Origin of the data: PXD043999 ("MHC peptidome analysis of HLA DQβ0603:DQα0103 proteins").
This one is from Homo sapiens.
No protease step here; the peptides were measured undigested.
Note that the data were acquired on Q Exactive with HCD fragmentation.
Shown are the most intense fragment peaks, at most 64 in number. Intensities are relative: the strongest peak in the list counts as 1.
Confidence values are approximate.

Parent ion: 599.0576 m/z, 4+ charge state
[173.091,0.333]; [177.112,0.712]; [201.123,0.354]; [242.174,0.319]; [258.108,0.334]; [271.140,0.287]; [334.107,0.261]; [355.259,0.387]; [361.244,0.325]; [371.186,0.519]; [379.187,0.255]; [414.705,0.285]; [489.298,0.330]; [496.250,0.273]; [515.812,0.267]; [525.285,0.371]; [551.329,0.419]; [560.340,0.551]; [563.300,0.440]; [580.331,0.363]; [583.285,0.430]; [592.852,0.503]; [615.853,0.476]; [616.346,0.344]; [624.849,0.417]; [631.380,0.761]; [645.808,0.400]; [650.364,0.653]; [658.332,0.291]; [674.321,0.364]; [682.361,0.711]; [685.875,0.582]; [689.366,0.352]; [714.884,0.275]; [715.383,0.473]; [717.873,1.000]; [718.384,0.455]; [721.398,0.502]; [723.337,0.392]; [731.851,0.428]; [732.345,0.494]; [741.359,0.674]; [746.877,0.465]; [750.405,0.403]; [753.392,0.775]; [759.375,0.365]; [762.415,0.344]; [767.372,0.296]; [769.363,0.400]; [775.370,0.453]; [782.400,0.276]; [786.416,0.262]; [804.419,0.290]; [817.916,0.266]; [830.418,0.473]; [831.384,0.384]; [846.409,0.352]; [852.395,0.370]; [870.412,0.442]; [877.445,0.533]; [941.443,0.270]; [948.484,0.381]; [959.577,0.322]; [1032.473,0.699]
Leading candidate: EDLRSWTAADM(+15.99)AAQITKRKW
Confidence: fairly high, 90%
Runners-up: n/a
Modifications: oxidation on M11 | Chemical formula: C104H165N31O32S | Explained intensity: 34% | Backbone bonds with an ion: 8 of 19 | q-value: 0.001 | Stretches of unproven order: E1-T7, Q14-K17, R18-W20
Annotated peaks:
489.298 → y3
959.577 → y7
515.812 → y8++
551.329 → y9++
624.849 → y10++
682.361 → y11++
717.873 → y12++
753.392 → y13++
592.852 → y10-CH4SO++
650.364 → y11-CH4SO++
685.875 → y12-CH4SO++
721.398 → y13-CH4SO++
496.250 → b4-H2O
583.285 → b5-H2O
769.363 → b6-H2O
870.412 → b7-H2O
941.443 → b8-H2O
258.108 → internal-AAD
271.140 → internal-AAQ
334.107 → internal-ADM(+15.99)